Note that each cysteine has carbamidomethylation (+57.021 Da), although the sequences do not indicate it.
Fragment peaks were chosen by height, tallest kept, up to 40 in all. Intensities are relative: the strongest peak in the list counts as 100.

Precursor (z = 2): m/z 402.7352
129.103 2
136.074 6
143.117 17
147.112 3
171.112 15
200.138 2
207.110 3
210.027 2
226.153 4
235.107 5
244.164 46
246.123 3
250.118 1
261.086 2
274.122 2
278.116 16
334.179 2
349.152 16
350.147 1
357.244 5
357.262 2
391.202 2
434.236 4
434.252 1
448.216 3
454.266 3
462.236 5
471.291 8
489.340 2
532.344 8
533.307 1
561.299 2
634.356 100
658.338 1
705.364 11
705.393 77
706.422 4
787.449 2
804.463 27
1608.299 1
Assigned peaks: 129.103 is y1-H2O, 136.074 is imm Y, 143.117 is a2, 147.112 is y1, 171.112 is b2, 226.153 is y2-H2O, 235.107 is AY internal, 244.164 is y2, 334.179 is b3, 349.152 is AYN internal, 357.244 is y3, 448.216 is b4, 454.266 is y4-NH3, 462.236 is AYNI internal, 471.291 is y4, 533.307 is a5, 561.299 is b5, 634.356 is y5, 705.393 is y6, 804.463 is prec
Shortlist: {"VAYNIPK": "99%"}
Mods: none
Mass error: +2.1 ppm
Intensity explained: 83%
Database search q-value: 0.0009
Residues the ladder does not order: none

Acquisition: The sample is from Pseudomonas syringae. Digestion: trypsin. Source instrument: TripleTOF 5600.